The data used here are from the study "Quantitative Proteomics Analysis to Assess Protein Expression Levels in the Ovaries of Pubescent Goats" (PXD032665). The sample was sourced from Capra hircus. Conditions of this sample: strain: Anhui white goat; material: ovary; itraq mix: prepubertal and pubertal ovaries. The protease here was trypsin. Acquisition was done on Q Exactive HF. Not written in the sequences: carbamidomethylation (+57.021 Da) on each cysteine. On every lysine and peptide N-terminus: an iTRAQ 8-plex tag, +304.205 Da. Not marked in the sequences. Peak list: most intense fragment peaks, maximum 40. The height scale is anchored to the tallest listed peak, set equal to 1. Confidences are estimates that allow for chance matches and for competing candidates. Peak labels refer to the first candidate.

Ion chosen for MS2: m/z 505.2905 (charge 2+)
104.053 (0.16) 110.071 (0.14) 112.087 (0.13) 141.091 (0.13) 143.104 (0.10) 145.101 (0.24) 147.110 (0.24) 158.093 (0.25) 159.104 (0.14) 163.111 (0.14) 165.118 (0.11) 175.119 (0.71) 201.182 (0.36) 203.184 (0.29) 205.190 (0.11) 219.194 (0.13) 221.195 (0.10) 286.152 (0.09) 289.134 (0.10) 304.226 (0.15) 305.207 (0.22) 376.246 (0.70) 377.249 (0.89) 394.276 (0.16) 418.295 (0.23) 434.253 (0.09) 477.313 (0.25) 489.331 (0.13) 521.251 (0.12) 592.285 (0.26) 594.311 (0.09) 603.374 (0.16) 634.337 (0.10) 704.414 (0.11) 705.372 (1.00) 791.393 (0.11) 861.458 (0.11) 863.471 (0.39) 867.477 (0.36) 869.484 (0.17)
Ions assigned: 175.119 = y1 | 634.337 = y6 | 376.246 = b1 | 594.311 = b3 | 158.093 = y1-17 | 286.152 = y3-17 | 104.053 = M immonium | 112.087 = R-17 immonium
Ranked matches: {"AMSIGAR": "70%", "ALSGMAR": "15%", "other": "15%"}
Another sequence also explains some of the peaks.